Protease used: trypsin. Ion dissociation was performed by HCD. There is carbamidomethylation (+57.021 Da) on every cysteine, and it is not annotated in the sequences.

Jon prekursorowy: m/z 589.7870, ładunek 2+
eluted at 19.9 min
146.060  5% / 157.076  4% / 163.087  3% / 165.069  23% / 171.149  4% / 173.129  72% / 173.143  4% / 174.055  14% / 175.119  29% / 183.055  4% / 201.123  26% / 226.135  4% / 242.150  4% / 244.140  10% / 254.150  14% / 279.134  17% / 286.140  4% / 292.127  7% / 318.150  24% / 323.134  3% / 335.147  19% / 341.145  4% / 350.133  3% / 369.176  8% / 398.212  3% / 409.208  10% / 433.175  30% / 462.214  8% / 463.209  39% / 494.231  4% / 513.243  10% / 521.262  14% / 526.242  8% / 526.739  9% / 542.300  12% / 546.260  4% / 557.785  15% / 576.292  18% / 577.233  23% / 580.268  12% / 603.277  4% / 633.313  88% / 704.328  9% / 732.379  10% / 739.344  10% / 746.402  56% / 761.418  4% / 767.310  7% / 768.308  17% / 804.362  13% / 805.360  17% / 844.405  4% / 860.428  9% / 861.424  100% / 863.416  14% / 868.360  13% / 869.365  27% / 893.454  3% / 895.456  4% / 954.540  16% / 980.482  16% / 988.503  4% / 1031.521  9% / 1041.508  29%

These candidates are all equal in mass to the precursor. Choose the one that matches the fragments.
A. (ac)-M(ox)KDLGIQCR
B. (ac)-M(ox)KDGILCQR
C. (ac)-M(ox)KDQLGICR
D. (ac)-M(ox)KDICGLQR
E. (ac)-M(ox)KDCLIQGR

A, (ac)-M(ox)KDLGIQCR.

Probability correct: 95%
Ion assignments: {"y(1) +R": 175.119, "y(2) +C": 335.147, "y(3) +Q": 463.209, "y(4) +I": 576.292, "y(5) +G": 633.313, "y(6) +L": 746.402, "y(7) +D": 861.424, "b(2) +(ac)-M(ox)K": 318.150, "b(3) +D": 433.175, "b(4) +L": 546.260, "b(5) +G": 603.277, "y(7)-NH3": 844.405, "b(2)-CH4SO": 254.150, "b(3)-CH4SO": 369.176, "prec-CH4SO 2+": 557.785, "internal IQ": 242.150, "internal DLG": 286.140}